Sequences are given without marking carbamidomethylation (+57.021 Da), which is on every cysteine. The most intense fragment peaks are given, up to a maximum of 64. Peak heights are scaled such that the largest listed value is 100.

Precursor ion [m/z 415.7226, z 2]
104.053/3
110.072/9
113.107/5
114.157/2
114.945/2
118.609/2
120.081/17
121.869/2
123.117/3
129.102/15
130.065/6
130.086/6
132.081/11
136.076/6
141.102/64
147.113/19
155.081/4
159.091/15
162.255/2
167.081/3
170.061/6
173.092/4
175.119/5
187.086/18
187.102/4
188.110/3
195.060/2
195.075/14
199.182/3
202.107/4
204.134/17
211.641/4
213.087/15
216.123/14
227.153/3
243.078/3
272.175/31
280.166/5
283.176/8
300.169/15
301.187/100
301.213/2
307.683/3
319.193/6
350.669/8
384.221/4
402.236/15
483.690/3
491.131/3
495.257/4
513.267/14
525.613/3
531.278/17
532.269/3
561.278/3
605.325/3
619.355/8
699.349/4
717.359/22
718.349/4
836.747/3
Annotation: 147.113 y1, 204.134 y2, 301.187 y3, 402.236 y4, 531.278 y5, 717.359 y6, 300.169 b2, 129.102 y1-H2O, 130.086 y1-NH3, 283.176 y3-H2O, 384.221 y4-H2O, 513.267 y5-H2O, 699.349 y6-H2O, 350.669 y6-NH3++, 272.175 a2, 155.081 internal PG, 159.091 immonium W
Putative IDs:
  LWETPGK	very high
PTMs: none | Theoretical neutral mass: 829.4334 Da | Error: -3.3 ppm | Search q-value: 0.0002 | Protein: Complement component C7 (c7b, A0A1S3LH18) | Protein's organism: Salmo salar | Neutral mass: 829.431 Da

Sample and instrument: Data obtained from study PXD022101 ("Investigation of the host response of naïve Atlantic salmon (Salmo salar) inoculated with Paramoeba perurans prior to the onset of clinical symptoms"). Sample organism: Salmo salar. The protease used was trypsin. The instrument in this experiment was Q Exactive; ions were fragmented by HCD.